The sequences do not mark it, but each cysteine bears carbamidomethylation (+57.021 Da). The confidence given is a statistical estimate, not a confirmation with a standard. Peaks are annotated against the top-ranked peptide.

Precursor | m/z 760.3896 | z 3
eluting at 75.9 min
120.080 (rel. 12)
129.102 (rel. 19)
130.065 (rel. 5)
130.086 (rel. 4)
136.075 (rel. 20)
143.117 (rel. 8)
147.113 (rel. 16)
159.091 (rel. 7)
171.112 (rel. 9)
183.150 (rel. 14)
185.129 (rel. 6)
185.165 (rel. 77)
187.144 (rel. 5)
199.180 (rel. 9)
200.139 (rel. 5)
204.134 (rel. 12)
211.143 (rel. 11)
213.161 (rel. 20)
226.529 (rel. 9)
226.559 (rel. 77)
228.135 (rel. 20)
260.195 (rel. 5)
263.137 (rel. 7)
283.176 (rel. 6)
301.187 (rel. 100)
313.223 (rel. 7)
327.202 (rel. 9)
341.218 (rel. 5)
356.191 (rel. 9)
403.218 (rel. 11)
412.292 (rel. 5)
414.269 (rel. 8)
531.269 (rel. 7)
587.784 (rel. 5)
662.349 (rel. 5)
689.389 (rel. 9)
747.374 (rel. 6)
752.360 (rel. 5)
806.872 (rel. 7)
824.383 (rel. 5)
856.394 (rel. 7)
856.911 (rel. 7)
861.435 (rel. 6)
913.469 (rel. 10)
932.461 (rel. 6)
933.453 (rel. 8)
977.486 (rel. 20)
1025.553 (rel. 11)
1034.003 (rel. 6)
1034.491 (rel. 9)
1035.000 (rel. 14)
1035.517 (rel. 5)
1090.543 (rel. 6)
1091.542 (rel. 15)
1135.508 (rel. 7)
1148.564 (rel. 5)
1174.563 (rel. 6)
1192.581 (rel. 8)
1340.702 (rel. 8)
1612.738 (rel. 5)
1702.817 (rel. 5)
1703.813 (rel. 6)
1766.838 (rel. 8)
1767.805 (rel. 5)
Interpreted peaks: 147.11: y1 +K | 204.13: y2 +G | 301.19: y3 +P | 414.27: y4 +I | 747.37: y6 +WM[+15.9949] | 861.44: y7 +N | 932.46: y8 +A | 1612.74: y14 | 806.87: y14(2+) | 856.39: y15(2+) +V | 1034.00: y19(2+) | 1090.54: y20(2+) +L | 213.16: b2 +VL | 327.20: b4 +GG | 933.45: b17(2+) | 129.10: y1-H2O | 130.09: y1-NH3 | 283.18: y3-H2O | 185.17: a2 | 143.12: int. LG-CO | 171.11: int. LG | 183.15: int. IP-CO | 185.13: int. LA | 200.14: int. QV-CO | 211.14: int. IP | 228.14: int. QV | 341.22: int. LQV | 356.19: int. GGLQ | 159.09: imm(W)
Top hit: VLGGLQVDEEGHLANWM[+15.9949]IPGK
Match probability: 75%
Next best: VLGGLQVDEEGHLANW[+15.9949]MIPGK - 25%
Source protein: 3-oxoacid CoA-transferase, B subunit (Ferpe_0537, H9UAY2); Protein positions: 102-122; Neutral mass: 2278.147 Da

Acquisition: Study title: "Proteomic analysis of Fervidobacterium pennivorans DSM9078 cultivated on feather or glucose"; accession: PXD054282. Species: Fervidobacterium pennivorans DSM 9078. Sample details: strain: DSM 9078; genome: CP003260. The proteins had been digested by trypsin. Measured on Orbitrap Exploris 480.